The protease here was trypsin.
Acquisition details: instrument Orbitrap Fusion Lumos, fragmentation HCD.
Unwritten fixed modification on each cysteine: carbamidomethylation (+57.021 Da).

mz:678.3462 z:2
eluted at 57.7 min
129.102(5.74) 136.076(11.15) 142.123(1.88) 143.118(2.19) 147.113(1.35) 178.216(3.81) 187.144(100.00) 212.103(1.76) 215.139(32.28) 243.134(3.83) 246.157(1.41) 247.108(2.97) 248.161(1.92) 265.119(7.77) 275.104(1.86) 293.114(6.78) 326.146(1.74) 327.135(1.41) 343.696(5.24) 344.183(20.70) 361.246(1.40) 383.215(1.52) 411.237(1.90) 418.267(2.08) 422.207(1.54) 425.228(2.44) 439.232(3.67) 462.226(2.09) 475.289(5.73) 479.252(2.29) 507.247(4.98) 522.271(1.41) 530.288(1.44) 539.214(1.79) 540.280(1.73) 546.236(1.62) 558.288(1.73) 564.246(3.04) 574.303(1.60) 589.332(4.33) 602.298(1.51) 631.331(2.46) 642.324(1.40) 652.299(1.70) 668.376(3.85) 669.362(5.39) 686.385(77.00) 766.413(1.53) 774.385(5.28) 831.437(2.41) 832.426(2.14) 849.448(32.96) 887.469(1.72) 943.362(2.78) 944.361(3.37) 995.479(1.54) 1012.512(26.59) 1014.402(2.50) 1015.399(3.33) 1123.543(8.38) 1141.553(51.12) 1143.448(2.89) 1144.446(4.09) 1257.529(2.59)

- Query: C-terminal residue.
  That is lysine (K).

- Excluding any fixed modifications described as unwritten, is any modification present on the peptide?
  Negative.

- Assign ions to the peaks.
  y1 +K 147.11
y2 +T 248.16
y3 +L 361.25
y4 +G 418.27
y5 +G 475.29
y6 +N 589.33
y7 +P 686.39
y7^2 343.70
y8 +Y 849.45
y8^2 425.23
y9 +Y 1012.51
y10 +E 1141.55
b2 +TI 215.14
b3 +E 344.18
b4 +Y 507.25
y1-18 129.10
y7-18 668.38
y7-17 669.36
y8-18 831.44
y8-17 832.43
y9-17 995.48
y10-18 1123.54
b5-18 652.30
a2 187.14
a4 479.25
internal-PN 212.10
internal-IE 243.13
internal-EY-28 265.12
internal-EY-18 275.10
internal-EY 293.11
internal-PNGG 326.15
internal-YY 327.14
internal-PNGGL 439.23
internal-PNGGLT 540.28
imm(Y) 136.08

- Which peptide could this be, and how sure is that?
  TIEYYPNGGLTK
Probability correct: 0.99
Competing matches: none found

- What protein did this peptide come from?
  Apolipoprotein(a) (LPA, P14417), residues 761 to 772; the same sequence is also encoded elsewhere (other genes: 1).